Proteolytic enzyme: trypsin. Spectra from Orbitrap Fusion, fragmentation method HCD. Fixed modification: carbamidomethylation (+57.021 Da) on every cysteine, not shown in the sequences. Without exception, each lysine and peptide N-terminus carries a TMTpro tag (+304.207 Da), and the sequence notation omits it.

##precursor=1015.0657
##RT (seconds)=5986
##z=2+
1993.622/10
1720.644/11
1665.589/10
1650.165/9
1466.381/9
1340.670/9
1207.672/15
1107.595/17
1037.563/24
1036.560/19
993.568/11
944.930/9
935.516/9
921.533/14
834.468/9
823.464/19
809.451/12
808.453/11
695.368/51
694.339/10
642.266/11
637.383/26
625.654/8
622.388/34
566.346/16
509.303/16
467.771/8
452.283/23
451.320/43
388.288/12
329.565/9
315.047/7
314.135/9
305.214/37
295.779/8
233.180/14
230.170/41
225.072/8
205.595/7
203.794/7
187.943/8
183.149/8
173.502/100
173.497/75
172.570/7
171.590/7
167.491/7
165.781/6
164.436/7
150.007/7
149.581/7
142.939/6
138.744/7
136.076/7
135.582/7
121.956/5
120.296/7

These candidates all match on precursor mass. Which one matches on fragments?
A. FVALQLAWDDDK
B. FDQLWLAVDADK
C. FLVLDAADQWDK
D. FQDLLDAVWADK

D.

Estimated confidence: very strong
Fragment annotation: 305.214 whole tag, 451.320 y1, 452.283 b1, 566.346 y2, 637.383 y3, 695.368 b3, 808.453 b4, 809.451 b4 iso1, 823.464 y4, 921.533 b5, 993.568 y6, 1036.560 b6, 1037.563 b6 iso1, 1107.595 b7